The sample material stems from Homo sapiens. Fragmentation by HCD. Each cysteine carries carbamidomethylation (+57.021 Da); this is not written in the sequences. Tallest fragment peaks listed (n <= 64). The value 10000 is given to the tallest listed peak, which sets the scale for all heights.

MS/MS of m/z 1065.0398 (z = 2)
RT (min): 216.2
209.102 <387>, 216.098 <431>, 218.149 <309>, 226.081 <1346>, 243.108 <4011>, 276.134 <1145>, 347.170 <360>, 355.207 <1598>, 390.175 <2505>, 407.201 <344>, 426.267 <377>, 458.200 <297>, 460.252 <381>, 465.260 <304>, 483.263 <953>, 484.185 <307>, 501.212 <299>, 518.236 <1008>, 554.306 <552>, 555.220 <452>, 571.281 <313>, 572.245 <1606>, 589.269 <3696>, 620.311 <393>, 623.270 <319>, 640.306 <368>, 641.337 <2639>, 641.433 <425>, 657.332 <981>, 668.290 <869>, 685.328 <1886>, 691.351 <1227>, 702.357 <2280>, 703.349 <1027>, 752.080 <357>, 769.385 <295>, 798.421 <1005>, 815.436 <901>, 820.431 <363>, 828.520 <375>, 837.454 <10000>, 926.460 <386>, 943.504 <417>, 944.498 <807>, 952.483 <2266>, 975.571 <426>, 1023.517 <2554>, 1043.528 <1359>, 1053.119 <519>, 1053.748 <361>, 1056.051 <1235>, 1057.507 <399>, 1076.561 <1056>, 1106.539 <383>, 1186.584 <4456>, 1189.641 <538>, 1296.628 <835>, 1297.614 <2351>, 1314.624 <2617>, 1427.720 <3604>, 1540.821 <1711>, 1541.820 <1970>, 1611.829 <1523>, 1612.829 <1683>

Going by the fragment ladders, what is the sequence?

The precursor at m/z 1065.0398, charge 2+, has a neutral mass of 2128.065 Da.

y ions: C-terminus first, starting mass water plus a proton (19.018):
y2 218.149: +199.131 = a gap that fits A + K (order open)
y3 355.207: +137.058 = H
y4 483.263: +128.056 = Q
y5 554.306: +71.043 = A
y6 641.337: +87.031 = S
y8 837.454: +196.117 = a gap that fits P + V (order open)
y9 952.483: +115.029 = D
y10 1023.517: +71.034 = A
y11 1186.584: +163.067 = Y
y12 1314.624: +128.040 = Q
y13 1427.720: +113.096 = L/I
y14 1540.821: +113.101 = L/I
From the final y ion to the whole peptide (MH+): 588.25 = an unassigned stretch

Reading the b ions from the N-terminus, with a proton (1.007) as the start:
b2 243.108: +242.101 = a gap that fits N + Q (order open)
b3 390.175: +147.067 = F
b4 518.236: +128.061 = Q
b5 589.269: +71.033 = A
b6 702.357: +113.088 = L/I
b7 815.436: +113.079 = L/I
b8 943.504: +128.068 = Q

Sequence with mass gaps: [gap 242.101]FQALLQYAD[gap 196.117]SAQH[gap 199.131]. L is written for L/I.

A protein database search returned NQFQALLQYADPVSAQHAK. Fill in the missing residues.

242.101 Da is NQ, whose residues add up to 242.102.
196.117 Da is PV, whose residues add up to 196.121.
199.131 Da is AK, whose residues add up to 199.132.
Its calculated mass is 2128.070 Da, and the precursor gives 2128.065.

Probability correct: 99%
Marked peaks:
218.149: y2
355.207: y3
483.263: y4
554.306: y5
641.337: y6
837.454: y8
952.483: y9
1023.517: y10
1186.584: y11
1314.624: y12
1427.720: y13
1540.821: y14
1611.829: y15
243.108: b2
390.175: b3
518.236: b4
589.269: b5
702.357: b6
815.436: b7
943.504: b8
820.431: y8-NH3
1296.628: y12-H2O
1297.614: y12-NH3
226.081: b2-NH3
501.212: b4-NH3
572.245: b5-NH3
685.328: b6-NH3
798.421: b7-NH3
926.460: b8-NH3
1056.051: prec-H2O++
209.102: internal HA
276.134: internal QF
347.170: internal FQA
426.267: internal QALL
460.252: internal FQAL
620.311: internal PVSAQH
1541.820: y14 iso1
1612.829: y15 iso1